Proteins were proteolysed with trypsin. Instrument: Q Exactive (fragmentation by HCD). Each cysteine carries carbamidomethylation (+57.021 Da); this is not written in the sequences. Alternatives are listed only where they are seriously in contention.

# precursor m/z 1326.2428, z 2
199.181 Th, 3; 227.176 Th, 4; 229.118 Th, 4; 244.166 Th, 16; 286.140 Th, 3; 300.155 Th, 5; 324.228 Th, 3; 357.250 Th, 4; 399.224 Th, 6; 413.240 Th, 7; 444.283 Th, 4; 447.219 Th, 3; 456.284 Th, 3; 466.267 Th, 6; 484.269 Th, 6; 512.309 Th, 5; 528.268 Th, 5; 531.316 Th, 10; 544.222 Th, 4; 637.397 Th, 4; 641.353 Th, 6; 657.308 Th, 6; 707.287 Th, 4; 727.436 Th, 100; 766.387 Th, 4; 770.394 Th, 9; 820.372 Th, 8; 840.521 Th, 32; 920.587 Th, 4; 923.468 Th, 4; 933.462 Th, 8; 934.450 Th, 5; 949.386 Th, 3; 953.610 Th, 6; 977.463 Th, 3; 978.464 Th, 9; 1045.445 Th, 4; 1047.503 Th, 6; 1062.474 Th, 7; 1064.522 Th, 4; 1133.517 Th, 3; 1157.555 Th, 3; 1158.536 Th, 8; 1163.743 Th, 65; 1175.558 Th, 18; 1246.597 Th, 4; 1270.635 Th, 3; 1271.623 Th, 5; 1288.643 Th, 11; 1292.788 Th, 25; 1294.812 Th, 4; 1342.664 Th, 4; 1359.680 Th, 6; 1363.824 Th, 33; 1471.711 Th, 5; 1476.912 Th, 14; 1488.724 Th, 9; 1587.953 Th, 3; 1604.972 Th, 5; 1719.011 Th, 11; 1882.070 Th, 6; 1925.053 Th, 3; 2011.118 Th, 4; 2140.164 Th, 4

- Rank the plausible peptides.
  LIADVEEYNQLAEPLIIPVSSLPK
Confidence: 0.90

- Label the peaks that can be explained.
  y7+	727.436
y11+	1163.743
y13+	1363.824
y8+	840.521
y12+	1292.788
b10+	1175.558
y2+	244.166
y14+	1476.912
b11+	1288.643
y16+	1719.011
y5+	531.316
b7+	770.394
b13+	1488.724
b8+	933.462
b10-NH3+	1158.536
b4+	413.240
y9+	953.610
b6+	641.353
b12+	1359.680
int(IADV)	399.224
y17+	1882.070
b9+	1047.503
b13-NH3+	1471.711
b11-NH3+	1271.623
int(IAD)	300.155
y15+	1604.972
b5+	512.309
y18+	2011.118
b2+	227.176
b12-NH3+	1342.664
y4+	444.283
int(VE)	229.118
y3+	357.250
y19+	2140.164
b10-H2O+	1157.555
int(PLI)	324.228
a2+	199.181
int(ADV)	286.140
b11-H2O+	1270.635
y15-NH3+	1587.953
b17+	1925.053

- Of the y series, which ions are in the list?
  y2, y3, y4, y5, y7, y8, y9, y11, y12, y13, y14, y15, y16, y17, y18 and y19.

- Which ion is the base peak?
  m/z 727.436 represents y7+, namely the last 7 residues (PVSSLPK), charge 1+.

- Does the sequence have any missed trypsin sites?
  None.

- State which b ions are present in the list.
  b2, b4, b5, b6, b7, b8, b9, b10, b11, b12, b13 and b17.